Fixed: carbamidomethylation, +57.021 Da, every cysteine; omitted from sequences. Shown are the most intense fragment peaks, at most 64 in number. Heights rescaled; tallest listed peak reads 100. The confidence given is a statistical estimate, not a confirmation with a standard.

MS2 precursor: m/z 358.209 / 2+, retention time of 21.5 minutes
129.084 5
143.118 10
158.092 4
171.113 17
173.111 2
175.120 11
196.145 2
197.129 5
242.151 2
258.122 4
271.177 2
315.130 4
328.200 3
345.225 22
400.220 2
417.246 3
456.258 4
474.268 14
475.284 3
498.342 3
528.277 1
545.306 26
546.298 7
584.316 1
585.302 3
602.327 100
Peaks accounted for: 175.12 [y1+ +R]; 345.23 [y3+ +GI]; 474.27 [y4+ +E]; 545.31 [y5+ +A]; 602.33 [y6+ +G]; 171.11 [b2+ +LG]; 242.15 [b3+ +A]; 158.09 [y1-NH3+]; 271.18 [y2-NH3+]; 328.20 [y3-NH3+]; 456.26 [y4-H2O+]; 528.28 [y5-NH3+]; 584.32 [y6-H2O+]; 585.30 [y6-NH3+]; 143.12 [a2+]; 315.13 [int. GAEG]
Leading candidate: LGAEGIR
Conf.: very high, 99%
Mods: none | Molecular formula: C30H54N10O10 | Theoretical neutral mass: 714.4024 Da | Cleavages seen: 5 of 6 | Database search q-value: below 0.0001 | Precursor neutral mass: 714.403 Da | Residues whose order the peaks leave open: G5-I6

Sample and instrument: Sample from Brucella abortus. Conditions of this sample: strain: 104-M; material: cells. Cleavage enzyme: trypsin. MS instrument: Q Exactive.